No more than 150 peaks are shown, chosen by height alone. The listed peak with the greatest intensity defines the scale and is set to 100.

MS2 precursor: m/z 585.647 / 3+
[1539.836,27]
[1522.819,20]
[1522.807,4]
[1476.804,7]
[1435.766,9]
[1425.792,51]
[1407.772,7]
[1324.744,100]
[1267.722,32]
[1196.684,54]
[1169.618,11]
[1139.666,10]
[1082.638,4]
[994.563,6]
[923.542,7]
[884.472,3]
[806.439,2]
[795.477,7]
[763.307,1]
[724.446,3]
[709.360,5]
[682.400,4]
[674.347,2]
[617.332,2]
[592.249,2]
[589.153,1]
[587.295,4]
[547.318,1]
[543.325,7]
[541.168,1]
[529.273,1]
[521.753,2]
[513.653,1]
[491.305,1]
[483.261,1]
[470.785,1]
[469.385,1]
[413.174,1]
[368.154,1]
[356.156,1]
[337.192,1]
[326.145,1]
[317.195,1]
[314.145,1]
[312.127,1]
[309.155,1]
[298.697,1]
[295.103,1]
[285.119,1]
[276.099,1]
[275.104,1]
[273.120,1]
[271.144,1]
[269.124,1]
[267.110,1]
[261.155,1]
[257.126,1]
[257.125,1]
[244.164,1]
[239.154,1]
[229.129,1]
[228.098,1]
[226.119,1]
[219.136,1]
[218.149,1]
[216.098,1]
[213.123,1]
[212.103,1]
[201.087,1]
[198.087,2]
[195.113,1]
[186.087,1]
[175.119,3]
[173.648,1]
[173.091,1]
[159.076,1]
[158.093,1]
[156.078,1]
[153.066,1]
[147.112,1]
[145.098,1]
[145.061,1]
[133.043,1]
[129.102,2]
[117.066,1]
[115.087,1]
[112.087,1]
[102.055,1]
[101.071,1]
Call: GSANTGAGGAAQLRPVTAR (99%)
Formula: C71H123N27O25; Matched intensity: 76%; Backbone bonds with an ion: 11 of 18; Protein match: starch synthase (CHLRE_13g579582v5, A0A2K3D096); Organism: Chlamydomonas reinhardtii; Neutral mass: 1753.919 Da; Stretches of unproven order: G1-S2, Q12-R14, P15-A18
Ions assigned: y1 = 175.119; y5 = 543.325; y8^2 = 470.785; y10 = 1082.638; y11 = 1139.666; y12 = 1196.684; y13 = 1267.722; y14 = 1324.744; y15 = 1425.792; y16 = 1539.836; b2 = 145.061; b3 = 216.098; y1-NH3 = 158.093; y2-NH3 = 229.129; y6-NH3 = 682.400; y7-NH3 = 795.477; y8-NH3 = 923.542; y15-H2O = 1407.772; y16-NH3 = 1522.807; b3-H2O = 198.087; b4-H2O = 312.127; b5-H2O = 413.174; a2 = 117.066; TA-CO internal = 145.098; SA internal = 159.076; TA internal = 173.091; AN internal = 186.087; AGGA internal = 257.125; SAN internal = 273.120; imm. Q = 101.071; imm. R-NH3 = 112.087

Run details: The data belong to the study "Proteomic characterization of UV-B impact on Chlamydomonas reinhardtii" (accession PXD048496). Taxonomy: Chlamydomonas reinhardtii. The proteins had been digested by trypsin. MS/MS acquired on Q Exactive HF.